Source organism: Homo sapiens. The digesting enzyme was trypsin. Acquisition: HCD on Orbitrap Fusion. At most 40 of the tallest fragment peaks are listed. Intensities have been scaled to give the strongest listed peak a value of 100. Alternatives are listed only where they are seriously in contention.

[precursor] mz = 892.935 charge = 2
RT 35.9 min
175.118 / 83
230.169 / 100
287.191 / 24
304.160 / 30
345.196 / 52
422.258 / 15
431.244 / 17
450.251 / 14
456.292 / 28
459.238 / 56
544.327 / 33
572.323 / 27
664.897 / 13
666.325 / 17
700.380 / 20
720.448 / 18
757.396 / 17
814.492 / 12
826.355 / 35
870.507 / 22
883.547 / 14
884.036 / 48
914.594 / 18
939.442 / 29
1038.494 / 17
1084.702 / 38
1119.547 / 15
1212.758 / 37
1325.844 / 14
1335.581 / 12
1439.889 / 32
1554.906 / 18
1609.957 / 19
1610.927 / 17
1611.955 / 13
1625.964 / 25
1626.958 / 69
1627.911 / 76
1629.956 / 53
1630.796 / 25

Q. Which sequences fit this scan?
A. (+229.16)-GYSEC(+57.02)IVTVGGEER
Probability correct: 0.99

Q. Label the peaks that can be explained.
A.
mz,ion
175.118,y1
230.169,whole tag
287.191,b1
304.160,y2
422.258,a2
450.251,b2
666.325,b4
826.355,b5
939.442,b6
1038.494,b7
1119.547,y10